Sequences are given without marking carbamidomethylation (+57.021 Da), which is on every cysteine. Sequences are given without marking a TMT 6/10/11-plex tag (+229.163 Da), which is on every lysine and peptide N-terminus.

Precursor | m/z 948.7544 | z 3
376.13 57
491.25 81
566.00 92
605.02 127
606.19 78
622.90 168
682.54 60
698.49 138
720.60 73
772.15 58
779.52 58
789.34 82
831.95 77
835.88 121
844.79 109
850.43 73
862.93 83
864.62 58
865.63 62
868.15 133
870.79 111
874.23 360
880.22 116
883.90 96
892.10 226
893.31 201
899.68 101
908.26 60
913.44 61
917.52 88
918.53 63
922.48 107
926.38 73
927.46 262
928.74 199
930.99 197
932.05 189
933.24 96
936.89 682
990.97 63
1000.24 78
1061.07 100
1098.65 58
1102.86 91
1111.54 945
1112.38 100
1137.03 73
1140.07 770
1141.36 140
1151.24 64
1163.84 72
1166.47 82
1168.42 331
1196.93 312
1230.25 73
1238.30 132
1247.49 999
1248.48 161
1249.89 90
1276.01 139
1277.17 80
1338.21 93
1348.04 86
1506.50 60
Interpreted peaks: y7+ (566.00) | y18++ (874.23) | b10++ (698.49) | b12++ +FQ (835.88) | b17++ (1111.54) | b18++ +G (1140.07) | b19++ +G (1168.42) | b20++ +G (1196.93) | b21++ +T (1247.49) | b22++ +G (1276.01) | b24++ +SG (1348.04) | y6-H2O+ (491.25) | y18-H2O++ (865.63)
Proposed sequence: ESESCDCLQGFQLTHSLGGGTGSGM
Conf.: high, 90%
Chemical formula: C112[13C]4H183N32[15N]O44S3; Monoisotopic mass: 2843.2363 Da; Error: +1.8 ppm; Matched intensity: 43%; Cleavages seen: 10 of 24; Cleavage: one end was not made by the enzyme

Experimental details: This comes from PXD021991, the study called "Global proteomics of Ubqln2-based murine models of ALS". The study's record names Homo sapiens and Mus musculus. Experimental condition: material: hippocampus; tmt channels: Ubqln2 knockout and wild type littermates mixed; method: TMT10-plex SPS-MS3, Orbitrap Fusion; fraction: 11. The proteins underwent trypsin digestion. Fragmented using CID. Fragment tolerance: 0.5 m/z.